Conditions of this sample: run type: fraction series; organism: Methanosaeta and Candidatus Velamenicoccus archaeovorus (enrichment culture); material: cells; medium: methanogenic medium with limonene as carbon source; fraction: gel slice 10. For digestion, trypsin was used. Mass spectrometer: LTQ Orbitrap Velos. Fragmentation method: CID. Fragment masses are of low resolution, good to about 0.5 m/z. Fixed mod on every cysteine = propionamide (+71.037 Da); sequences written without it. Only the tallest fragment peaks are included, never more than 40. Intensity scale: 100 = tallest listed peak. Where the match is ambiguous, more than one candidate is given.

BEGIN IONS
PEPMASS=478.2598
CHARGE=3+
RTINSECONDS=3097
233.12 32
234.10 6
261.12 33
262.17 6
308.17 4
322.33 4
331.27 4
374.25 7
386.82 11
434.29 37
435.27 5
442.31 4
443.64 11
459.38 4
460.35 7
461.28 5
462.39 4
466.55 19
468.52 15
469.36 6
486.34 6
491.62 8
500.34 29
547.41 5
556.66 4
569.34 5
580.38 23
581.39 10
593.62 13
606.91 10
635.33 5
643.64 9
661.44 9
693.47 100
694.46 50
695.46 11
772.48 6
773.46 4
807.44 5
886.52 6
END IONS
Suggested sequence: LREMLENILCK
Chance of being right: 0.99
Modifications: only the fixed ones | Calculated monoisotopic mass: 1431.7578 Da | Precursor error: -0.2 ppm | Cleavages seen: 3 of 10 | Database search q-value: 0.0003 | Order taken from the database: L1-E6, L9-K11
Marked peaks: y5++ (331.27), b6++ or y6-H2O++ (386.82), y3 (434.29), y3 iso1 (435.27), b7++ or y7-H2O++ (443.64), b8++ (500.34), y4 (547.41), y5 (661.44), b6 (772.48), b7 (886.52)